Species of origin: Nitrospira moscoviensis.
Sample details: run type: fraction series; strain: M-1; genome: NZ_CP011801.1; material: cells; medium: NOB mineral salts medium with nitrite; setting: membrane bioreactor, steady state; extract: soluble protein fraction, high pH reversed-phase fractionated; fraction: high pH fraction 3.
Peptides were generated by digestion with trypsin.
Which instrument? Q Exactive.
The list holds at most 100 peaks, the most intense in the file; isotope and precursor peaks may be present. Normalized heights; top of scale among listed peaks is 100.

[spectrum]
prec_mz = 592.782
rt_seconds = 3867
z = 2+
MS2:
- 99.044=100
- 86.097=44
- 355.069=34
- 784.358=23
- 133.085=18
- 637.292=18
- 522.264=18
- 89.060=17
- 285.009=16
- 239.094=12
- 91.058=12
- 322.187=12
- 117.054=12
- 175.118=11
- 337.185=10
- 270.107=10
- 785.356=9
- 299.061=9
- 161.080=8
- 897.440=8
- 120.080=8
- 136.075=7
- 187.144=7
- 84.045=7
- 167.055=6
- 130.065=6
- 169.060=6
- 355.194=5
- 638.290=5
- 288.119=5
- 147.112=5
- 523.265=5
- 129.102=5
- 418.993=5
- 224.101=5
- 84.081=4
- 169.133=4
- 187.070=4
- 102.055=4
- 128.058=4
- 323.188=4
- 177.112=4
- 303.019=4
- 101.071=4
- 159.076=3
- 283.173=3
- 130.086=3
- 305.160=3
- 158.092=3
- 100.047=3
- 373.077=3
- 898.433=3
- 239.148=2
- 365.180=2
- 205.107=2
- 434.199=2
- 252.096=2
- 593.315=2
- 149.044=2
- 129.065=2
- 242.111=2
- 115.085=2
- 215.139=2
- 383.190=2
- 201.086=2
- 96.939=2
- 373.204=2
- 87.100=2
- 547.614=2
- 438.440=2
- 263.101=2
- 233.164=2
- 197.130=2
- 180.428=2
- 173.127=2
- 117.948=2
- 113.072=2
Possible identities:
1) EGTLFDAEFR - 0.99
Calculated mass: 1183.5510 Da; Share of listed intensity explained: 36%; Backbone bonds with an ion: 7 of 9; Taxon: Nitrospira moscoviensis; Precursor neutral mass: 1183.549 Da; Order taken from the database: E1-G2, A7-E8
Explained peaks:
ion	m/z
y1+	175.118
y2+	322.187
y4+	522.264
y5+	637.292
y6+	784.358
y7+	897.440
b2+	187.070
b3+	288.119
y1-NH3+	158.092
y2-NH3+	305.160
y3-NH3+	434.199
b2-H2O+	169.060
b3-H2O+	270.107
b4-H2O+	383.190
a1+	102.055
a2+	159.076
Imm-E-H2O	84.045
Imm-L/I	86.097
Imm-F	120.080
Imm-L/I isotope	87.100
y2+ isotope	323.188
y4+ isotope	523.265
y5+ isotope	638.290
y6+ isotope	785.356